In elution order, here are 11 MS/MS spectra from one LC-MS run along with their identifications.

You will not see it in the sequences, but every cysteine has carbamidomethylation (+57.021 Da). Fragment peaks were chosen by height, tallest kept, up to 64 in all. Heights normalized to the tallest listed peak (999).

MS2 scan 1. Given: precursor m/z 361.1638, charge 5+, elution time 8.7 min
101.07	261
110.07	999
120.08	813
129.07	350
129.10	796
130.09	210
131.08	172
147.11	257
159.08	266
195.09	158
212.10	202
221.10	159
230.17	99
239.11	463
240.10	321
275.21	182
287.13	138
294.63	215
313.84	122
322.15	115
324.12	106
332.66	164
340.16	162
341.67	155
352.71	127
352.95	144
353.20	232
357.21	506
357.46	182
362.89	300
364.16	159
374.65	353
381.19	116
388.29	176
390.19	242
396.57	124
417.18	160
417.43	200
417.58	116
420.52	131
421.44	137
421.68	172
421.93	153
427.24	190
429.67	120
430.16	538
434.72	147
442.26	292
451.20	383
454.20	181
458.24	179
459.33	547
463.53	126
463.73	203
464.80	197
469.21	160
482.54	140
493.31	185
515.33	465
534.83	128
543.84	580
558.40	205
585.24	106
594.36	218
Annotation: imm Q = 101.07, imm H = 110.07, imm F = 120.08, y1-H2O+ = 129.10, y1-NH3+ = 130.09, y1+ = 147.11, b2-H2O+ = 221.10, b2+ = 239.11, y5++ = 294.63, b3-H2O+ = 322.15, b6-H2O++ = 332.66, b3+ = 340.16, b6++ = 341.67, y3+ = 364.16, y6++ = 374.65, b7-H2O++ = 381.19, b7++ = 390.19, y7-H2O++ = 429.67, y7-NH3++ = 430.16, y4+ = 451.20, b8++ = 463.73, y11+++ = 469.21
Peptide: THTGERPFQCHSCGK, probability 99%
Intensity explained: 44%

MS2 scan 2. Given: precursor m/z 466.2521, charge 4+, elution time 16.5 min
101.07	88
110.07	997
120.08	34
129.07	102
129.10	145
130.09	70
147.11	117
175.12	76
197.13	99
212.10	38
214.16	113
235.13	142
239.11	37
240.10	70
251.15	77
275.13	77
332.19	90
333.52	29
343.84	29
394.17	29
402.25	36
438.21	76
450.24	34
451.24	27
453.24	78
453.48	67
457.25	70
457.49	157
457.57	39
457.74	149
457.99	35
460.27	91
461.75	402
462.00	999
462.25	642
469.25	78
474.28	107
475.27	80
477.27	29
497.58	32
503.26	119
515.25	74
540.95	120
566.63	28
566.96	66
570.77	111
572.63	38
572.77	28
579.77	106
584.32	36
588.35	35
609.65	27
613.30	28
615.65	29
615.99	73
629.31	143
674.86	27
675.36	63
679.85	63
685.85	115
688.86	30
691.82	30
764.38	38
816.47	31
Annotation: a1+ = 101.07, imm H = 110.07, y1-H2O+ = 129.10, y1-NH3+ = 130.09, y1+ = 147.11, a2+ = 214.16, y4++ = 235.13, internal TH = 239.11, internal LH = 251.15, internal HH = 275.13, y3+ = 332.19, y9+++ = 343.84, y8-NH3++ = 438.21, y4-H2O+ = 451.24, y12+++ = 457.57, parent-H2O++++ = 461.75, parent-NH3++++ = 462.00, parent-NH3++++ isotope = 462.25, y4+ = 469.25, b4-H2O+ = 474.28, b4-NH3+ = 475.27, b8-NH3++ = 477.27, y13+++ = 503.26, y9++ = 515.25, y14+++ = 540.95, y10-H2O++ = 570.77, b15+++ = 572.63, y10++ = 579.77, b5-NH3+ = 588.35, y11++ = 629.31, y12++ = 685.85, b12-NH3++ = 688.86, y7+ = 764.38, b7-NH3+ = 816.47
Peptide: QILHLVEHQGTHHGQK, probability 99%
Intensity explained: 76%

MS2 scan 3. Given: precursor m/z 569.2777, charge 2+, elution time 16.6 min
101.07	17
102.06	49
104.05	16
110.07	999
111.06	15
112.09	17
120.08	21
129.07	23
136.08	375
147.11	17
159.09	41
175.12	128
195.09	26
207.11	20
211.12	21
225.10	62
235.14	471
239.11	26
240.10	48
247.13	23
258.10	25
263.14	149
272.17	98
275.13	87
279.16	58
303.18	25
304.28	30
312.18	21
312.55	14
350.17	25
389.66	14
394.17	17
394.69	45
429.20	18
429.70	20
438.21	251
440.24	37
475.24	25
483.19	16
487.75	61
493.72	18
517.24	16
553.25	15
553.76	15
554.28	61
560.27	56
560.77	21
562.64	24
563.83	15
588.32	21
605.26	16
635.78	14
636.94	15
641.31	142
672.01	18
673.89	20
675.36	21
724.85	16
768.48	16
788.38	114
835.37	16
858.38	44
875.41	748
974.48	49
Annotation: imm Q = 101.07, imm H = 110.07, imm R-NH3 = 112.09, imm F = 120.08, imm Y = 136.08, y1+ = 175.12, a2+ = 235.14, b2+ = 263.14, y2+ = 303.18, b3+ = 350.17, y6++ = 394.69, y7-H2O++ = 429.20, y7-NH3++ = 429.70, y7++ = 438.21, y3+ = 440.24, y8++ = 487.75, y4+ = 554.28, parent-H2O++ = 560.27, parent-NH3++ = 560.77, y5+ = 641.31, y6+ = 788.38, b7+ = 835.37, y7-NH3+ = 858.38, y7+ = 875.41, y8+ = 974.48
Peptide: YVSFSNHQR, probability 99%
Intensity explained: 79%

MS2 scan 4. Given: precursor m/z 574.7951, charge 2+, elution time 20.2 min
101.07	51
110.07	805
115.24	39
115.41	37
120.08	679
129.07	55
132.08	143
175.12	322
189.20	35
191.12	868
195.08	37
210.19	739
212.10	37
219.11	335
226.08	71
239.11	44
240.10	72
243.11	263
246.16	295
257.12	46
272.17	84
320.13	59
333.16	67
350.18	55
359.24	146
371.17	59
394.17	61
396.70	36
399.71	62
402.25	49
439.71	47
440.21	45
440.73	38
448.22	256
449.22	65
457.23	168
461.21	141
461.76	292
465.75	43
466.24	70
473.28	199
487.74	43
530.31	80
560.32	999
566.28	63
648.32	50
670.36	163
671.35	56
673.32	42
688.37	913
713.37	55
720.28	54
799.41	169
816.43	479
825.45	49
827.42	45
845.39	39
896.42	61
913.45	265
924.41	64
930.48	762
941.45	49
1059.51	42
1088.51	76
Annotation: imm Q = 101.07, imm F = 120.08, y1+ = 175.12, a2+ = 191.12, b2+ = 219.11, internal NQ = 243.11, y2+ = 246.16, internal QQ = 257.12, b3+ = 333.16, y3+ = 359.24, internal NQQ = 371.17, y7-H2O++ = 399.71, y8-NH3++ = 457.23, b4+ = 461.21, y8++ = 465.75, y4+ = 473.28, y5+ = 560.32, parent-NH3++ = 566.28, y6-H2O+ = 670.36, y6-NH3+ = 671.35, y6+ = 688.37, y7-NH3+ = 799.41, y7+ = 816.43, y8-NH3+ = 913.45, y8+ = 930.48
Peptide: AFNQQSNLAR, probability 99%
Intensity explained: 65%

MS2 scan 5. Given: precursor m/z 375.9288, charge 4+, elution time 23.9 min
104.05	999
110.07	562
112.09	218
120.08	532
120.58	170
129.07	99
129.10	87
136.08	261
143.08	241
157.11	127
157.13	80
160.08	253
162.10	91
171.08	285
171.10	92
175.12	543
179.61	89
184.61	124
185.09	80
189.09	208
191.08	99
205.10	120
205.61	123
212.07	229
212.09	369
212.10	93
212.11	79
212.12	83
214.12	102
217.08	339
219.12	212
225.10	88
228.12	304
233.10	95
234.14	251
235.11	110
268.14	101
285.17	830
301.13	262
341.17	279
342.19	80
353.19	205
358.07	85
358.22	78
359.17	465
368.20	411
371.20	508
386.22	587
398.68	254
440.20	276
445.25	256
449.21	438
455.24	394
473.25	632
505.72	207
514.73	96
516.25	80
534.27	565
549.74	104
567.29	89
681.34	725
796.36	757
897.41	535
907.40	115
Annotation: imm M = 104.05, imm H = 110.07, imm R-NH3 = 112.09, imm F = 120.08, y1-H2O+ = 129.10, imm Y = 136.08, internal TS-H2O = 171.08, b3-H2O++ = 184.61, internal TS = 189.09, internal MT-CO = 205.10, internal TD = 217.08, internal HS = 225.10, b4-H2O++ = 228.12, internal MT = 233.10, y2+ = 234.14, b2-NH3+ = 268.14, b2+ = 285.17, internal YH = 301.13, y5++ = 341.17, y3-H2O+ = 353.19, a3+ = 358.22, b3-H2O+ = 368.20, y3+ = 371.20, b3+ = 386.22, y6++ = 398.68, y7-H2O++ = 440.20, a4+ = 445.25, y7++ = 449.21, b4-H2O+ = 455.24, b4+ = 473.25, y8-H2O++ = 505.72, y8++ = 514.73, y4-H2O+ = 516.25, y4+ = 534.27, y5+ = 681.34, y6+ = 796.36, y7+ = 897.41
Peptide: RQTSMTDFYHSK, probability 99%
Intensity explained: 75%

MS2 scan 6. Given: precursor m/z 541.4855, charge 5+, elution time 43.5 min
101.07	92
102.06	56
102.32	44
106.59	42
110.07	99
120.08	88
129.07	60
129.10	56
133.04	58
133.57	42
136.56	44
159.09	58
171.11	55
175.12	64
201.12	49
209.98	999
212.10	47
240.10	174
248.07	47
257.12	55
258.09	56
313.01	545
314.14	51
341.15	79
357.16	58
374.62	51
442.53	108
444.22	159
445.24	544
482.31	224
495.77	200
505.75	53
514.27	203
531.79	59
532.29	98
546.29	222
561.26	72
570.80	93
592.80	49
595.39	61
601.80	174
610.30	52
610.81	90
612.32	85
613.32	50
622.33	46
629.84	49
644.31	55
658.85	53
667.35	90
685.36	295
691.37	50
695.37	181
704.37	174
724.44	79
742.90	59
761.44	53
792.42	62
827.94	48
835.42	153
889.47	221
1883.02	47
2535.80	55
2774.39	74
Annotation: imm Q = 101.07, imm E = 102.06, imm F = 120.08, y1-H2O+ = 129.10, internal PEN = 341.15, y8++ = 445.24, y9++ = 495.77, b9-NH3++ = 505.75, b9++ = 514.27, y10++ = 546.29, b10++ = 570.80, y11-H2O++ = 601.80, y11++ = 610.81, b11-H2O++ = 612.32, y12++ = 667.35, b12++ = 685.36, y6+ = 691.37, y7+ = 792.42, y8+ = 889.47
Peptide: KPDAKPENFITQIETTPTETASRK with an M+1 precursor, probability 90%
Intensity explained: 37%

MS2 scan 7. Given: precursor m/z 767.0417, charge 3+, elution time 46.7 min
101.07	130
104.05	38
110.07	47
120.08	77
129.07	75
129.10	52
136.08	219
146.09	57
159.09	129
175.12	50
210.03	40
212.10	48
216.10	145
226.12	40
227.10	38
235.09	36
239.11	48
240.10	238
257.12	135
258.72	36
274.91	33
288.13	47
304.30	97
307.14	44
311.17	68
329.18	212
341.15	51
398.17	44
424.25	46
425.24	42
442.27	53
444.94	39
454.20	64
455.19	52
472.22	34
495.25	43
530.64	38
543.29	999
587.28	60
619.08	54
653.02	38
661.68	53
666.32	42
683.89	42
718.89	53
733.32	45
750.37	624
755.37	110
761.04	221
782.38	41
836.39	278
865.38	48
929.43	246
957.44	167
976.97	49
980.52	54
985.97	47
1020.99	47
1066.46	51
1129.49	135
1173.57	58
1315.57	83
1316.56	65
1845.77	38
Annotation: a1+ = 101.07, imm H = 110.07, internal AG = 129.07, imm W = 159.09, y1+ = 175.12, b2+ = 216.10, internal PAG = 226.12, b3-H2O+ = 311.17, b3+ = 329.18, internal GDPA = 341.15, b4-H2O+ = 424.25, b4-NH3+ = 425.24, b4+ = 442.27, internal LWGD = 472.22, y9++ = 495.25, y5+ = 543.29, y11++ = 587.28, y13++ = 666.32, y15++ = 750.37, y7+ = 755.37, parent-H2O+++ = 761.04, b7-H2O+ = 782.38, y17++ = 836.39, y18++ = 929.43, y19-H2O++ = 976.97, y19++ = 985.97, y11+ = 1173.57
Peptide: QSLLWGDPAGTPSPHPDPPSSR, probability 99%
Intensity explained: 61%

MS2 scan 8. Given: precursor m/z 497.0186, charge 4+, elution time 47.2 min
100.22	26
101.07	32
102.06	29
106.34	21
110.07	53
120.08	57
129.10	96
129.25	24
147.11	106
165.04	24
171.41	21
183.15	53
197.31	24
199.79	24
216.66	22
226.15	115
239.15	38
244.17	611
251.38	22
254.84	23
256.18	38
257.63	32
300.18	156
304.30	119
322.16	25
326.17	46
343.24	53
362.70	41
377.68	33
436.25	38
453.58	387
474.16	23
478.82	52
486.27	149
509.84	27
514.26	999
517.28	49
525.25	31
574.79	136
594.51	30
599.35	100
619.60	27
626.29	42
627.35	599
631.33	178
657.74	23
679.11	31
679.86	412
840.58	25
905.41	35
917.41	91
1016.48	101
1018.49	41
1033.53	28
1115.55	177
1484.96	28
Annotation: imm Q = 101.07, imm E = 102.06, imm H = 110.07, b2-NH3++ = 120.08, y1-H2O+ = 129.10, y1+ = 147.11, y2-H2O+ = 226.15, b2-NH3+ = 239.15, y2+ = 244.17, b2+ = 256.18, b4++ = 257.63, internal PLD = 326.17, y3+ = 343.24, b6++ = 362.70, y11+++ = 453.58, a4+ = 486.27, b4+ = 514.26, y8++ = 517.28, y9++ = 574.79, a5+ = 599.35, internal PLDYH = 626.29, b5+ = 627.35, y10++ = 631.33, y11++ = 679.86
Peptide: VREELPLDYHQYVVPK, probability 99%
Intensity explained: 76%

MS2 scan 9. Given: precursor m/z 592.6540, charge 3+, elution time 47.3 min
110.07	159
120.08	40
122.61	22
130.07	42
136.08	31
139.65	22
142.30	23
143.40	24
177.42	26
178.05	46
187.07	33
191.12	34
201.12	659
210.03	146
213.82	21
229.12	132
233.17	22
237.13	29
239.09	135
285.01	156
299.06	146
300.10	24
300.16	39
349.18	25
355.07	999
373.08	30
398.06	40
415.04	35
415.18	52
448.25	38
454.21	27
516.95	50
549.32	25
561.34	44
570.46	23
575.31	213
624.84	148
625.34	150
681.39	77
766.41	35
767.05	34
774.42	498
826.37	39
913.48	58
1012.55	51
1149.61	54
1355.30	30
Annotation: imm H = 110.07, internal GE = 187.07, a2+ = 201.12, b2+ = 229.12, internal VH = 237.13, internal IGE = 300.16, y3+ = 349.18, b4+ = 415.18, y4+ = 448.25, y5+ = 561.34, y10++ = 575.31, y11++ = 624.84, y11++ isotope = 625.34, y12++ = 681.39, y14++ = 774.42, y8+ = 913.48, y9+ = 1012.55, y10+ = 1149.61
Peptide: DIGEIVHVNTHLVSSR, probability 99%
Intensity explained: 51%

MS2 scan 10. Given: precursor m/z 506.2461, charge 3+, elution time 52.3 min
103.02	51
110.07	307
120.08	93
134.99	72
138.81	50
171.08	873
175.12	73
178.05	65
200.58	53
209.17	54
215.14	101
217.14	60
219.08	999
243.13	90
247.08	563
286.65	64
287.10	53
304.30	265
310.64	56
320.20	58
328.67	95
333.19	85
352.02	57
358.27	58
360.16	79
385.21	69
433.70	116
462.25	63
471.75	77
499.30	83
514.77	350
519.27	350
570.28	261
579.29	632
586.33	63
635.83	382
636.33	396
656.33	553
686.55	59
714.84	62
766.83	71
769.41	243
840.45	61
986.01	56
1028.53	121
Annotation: imm H = 110.07, y1+ = 175.12, internal LE-CO = 215.14, a2+ = 219.08, internal LE = 243.13, b2+ = 247.08, y5++ = 328.67, y3+ = 333.19, b3+ = 360.16, y6++ = 385.21, y8-H2O++ = 462.25, y9++ = 514.77, y4+ = 519.27, y10-H2O++ = 570.28, y10++ = 579.29, y11++ = 635.83, y11++ isotope = 636.33, y5+ = 656.33, y6+ = 769.41, y7+ = 840.45, y9+ = 1028.53
Peptide: DMLESTAIHWASR, probability 99%
Intensity explained: 70%

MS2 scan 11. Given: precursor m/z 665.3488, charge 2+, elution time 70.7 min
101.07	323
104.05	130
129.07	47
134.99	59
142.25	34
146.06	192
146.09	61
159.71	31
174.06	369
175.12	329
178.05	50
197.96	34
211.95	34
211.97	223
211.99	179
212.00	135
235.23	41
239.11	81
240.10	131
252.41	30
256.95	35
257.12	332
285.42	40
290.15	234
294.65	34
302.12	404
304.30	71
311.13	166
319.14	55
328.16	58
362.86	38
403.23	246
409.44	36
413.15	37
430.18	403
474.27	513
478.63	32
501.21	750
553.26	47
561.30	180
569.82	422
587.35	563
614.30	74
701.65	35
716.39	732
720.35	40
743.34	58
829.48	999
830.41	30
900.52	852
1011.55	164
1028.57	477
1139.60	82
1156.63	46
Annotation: imm Q = 101.07, imm M = 104.05, a1+ = 146.06, b1+ = 174.06, y1+ = 175.12, internal QQ = 257.12, y2+ = 290.15, b2+ = 302.12, internal QQA = 328.16, y3+ = 403.23, b3-NH3+ = 413.15, b3+ = 430.18, y4+ = 474.27, b4+ = 501.21, y10-H2O++ = 569.82, y5+ = 587.35, b5+ = 614.30, y6+ = 716.39, b6+ = 743.34, y7+ = 829.48, y8+ = 900.52, y9-NH3+ = 1011.55, y9+ = 1028.57, y10-NH3+ = 1139.60, y10+ = 1156.63
Peptide: [Acetyl]-MQQALELALDR, probability 99%
Intensity explained: 81%

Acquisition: Sample species: Homo sapiens. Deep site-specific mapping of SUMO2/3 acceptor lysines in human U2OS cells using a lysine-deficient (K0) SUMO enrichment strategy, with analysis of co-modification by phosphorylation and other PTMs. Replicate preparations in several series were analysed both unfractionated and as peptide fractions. Sample details: strain: U2OS; material: cells; method: Q Exactive HF; fraction: F4. Digest: trypsin. Dissociation method: HCD.